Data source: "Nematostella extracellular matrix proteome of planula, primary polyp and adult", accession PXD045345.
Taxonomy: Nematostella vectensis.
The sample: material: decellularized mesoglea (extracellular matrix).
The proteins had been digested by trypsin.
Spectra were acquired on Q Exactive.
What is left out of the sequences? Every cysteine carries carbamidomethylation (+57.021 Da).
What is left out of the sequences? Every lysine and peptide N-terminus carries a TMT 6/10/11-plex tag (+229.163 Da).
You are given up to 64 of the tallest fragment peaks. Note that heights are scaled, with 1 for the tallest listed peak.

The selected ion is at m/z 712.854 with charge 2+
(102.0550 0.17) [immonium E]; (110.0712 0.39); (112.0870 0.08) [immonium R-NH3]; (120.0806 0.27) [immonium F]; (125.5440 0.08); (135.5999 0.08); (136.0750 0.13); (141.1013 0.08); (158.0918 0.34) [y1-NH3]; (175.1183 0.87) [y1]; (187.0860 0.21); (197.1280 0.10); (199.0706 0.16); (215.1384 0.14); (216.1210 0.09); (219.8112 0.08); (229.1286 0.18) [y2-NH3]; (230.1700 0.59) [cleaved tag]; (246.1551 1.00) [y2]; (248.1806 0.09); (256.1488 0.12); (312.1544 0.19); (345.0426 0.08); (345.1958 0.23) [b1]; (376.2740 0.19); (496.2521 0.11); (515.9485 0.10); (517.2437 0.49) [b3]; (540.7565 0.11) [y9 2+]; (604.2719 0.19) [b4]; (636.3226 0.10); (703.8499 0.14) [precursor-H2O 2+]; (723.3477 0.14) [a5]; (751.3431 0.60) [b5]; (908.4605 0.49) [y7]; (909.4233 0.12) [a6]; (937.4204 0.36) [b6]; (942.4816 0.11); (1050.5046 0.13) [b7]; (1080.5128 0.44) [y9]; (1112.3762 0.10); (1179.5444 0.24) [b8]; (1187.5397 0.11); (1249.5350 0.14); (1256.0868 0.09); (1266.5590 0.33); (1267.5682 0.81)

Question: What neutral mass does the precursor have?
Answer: Subtract 1.00728 from the m/z and multiply the result by 2: 1423.693 Da.

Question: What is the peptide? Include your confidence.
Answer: N[Deamidated]GDSFWLEAR (confidence 0.99)

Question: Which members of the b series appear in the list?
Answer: b1, b3, b4, b5, b6, b7 and b8.